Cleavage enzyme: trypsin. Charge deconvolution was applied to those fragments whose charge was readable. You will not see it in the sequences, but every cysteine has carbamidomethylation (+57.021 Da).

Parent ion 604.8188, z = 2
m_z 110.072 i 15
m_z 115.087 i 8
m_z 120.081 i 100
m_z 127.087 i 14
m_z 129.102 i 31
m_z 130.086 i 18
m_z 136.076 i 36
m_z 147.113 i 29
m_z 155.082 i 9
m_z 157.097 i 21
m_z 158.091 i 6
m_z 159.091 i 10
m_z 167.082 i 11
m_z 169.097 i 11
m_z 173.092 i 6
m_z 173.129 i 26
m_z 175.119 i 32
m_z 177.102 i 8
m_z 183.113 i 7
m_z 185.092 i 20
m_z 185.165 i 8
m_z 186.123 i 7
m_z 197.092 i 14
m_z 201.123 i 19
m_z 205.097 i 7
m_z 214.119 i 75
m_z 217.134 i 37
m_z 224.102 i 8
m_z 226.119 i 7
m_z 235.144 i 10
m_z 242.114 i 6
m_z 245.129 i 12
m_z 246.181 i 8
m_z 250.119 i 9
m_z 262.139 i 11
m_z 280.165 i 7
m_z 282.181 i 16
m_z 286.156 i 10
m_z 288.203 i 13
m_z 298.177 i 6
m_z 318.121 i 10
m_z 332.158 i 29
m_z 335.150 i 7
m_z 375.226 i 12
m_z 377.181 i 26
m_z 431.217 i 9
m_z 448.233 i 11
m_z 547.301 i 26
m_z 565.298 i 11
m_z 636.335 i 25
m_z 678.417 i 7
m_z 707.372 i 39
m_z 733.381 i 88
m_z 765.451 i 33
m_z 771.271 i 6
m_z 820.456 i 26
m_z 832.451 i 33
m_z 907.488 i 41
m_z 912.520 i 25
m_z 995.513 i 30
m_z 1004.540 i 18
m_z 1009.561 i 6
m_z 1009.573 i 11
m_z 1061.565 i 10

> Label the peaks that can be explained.
- 120.081: immonium F
- 907.488: y8
- 707.372: y6
- 129.102: y1-H2O
- 147.113: y1
- 820.456: y7
- 636.335: y5
- 1004.540: y9
- 130.086: y1-NH3
- 375.226: y3
- 565.298: y4
- 262.139: y2
- 159.091: immonium W
- 1061.565: y10
- 177.102: a2
- 224.102: int(GPS-H2O)
- 280.165: int(PSL-H2O)
- 205.097: b2
- 242.114: int(GPS)
- 298.177: int(PSL)

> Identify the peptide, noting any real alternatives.
1. FGPSLAAW[Trp->Kynurenin]LDK	probable, 90%

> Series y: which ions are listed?
y1, y2, y3, y4, y5, y6, y7, y8, y9 and y10.

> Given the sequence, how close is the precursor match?
The calculated m/z is 604.8191, so the error is -0.6 ppm.

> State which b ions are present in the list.
b2.

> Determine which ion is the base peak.
The peak at m/z 120.081 is immonium F: the immonium ion of phenylalanine.